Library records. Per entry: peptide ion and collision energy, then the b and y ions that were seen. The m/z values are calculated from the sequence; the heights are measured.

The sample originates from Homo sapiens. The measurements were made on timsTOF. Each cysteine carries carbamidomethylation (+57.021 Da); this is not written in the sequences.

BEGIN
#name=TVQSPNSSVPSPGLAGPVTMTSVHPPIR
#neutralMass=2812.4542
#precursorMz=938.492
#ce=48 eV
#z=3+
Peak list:
* (416.214,22) [b4]
* (482.309,43) [y4]
* (619.367,59) [y5]
* (696.377,25) [y13^2]
* (714.342,57) [b7]
* (805.468,13) [y7]
* (816.948,65) [y16^2]
* (865.475,78) [y17^2]
* (900.442,8) [b9]
* (906.516,63) [y8]
* (957.517,80) [y19^2]
* (1037.556,26) [y9]
* (1138.604,62) [y10]
* (1151.105,50) [y23^2]
* (1199.631,100) [y24^2]
END

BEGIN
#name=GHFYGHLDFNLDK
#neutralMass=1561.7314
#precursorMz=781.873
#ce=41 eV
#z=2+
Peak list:
* (195.088,73) [b2]
* (342.156,67) [b3]
* (375.224,60) [y3]
* (489.267,23) [y4]
* (562.241,61) [b5]
* (636.335,57) [y5]
* (699.300,54) [b6]
* (751.362,55) [y6]
* (812.384,43) [b7]
* (864.446,36) [y7]
* (927.411,100) [b8]
* (1001.505,58) [y8]
* (1058.526,47) [y9]
* (1074.479,25) [b9]
* (1188.522,39) [b10]
* (1221.590,68) [y10]
* (1368.658,51) [y11]
END

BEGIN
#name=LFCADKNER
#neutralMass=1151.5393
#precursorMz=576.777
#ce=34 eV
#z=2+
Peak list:
* (546.299,53) [y4]
* (661.326,100) [y5]
* (732.363,74) [y6]
* (892.394,45) [y7]
* (1039.463,68) [y8]
END

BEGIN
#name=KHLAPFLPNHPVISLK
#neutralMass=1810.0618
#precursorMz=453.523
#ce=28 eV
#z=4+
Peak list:
* (379.245,69) [b3]
* (397.250,55) [y7^2]
* (559.340,50) [y10^2]
* (559.381,100) [y5]
* (656.434,46) [y6]
* (694.404,28) [b6]
END

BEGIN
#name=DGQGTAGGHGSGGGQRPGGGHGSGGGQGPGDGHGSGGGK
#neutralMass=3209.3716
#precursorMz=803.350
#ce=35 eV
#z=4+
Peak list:
* (301.114,86) [b3]
* (462.231,50) [y6]
* (491.720,77) [y12^2]
* (612.771,40) [y15^2]
* (644.263,58) [b8]
* (656.311,54) [y8]
* (690.804,38) [b16^2]
* (771.338,50) [y9]
* (781.322,14) [b9]
* (796.351,100) [b19^2]
* (925.412,50) [y11]
* (965.418,75) [b23^2]
END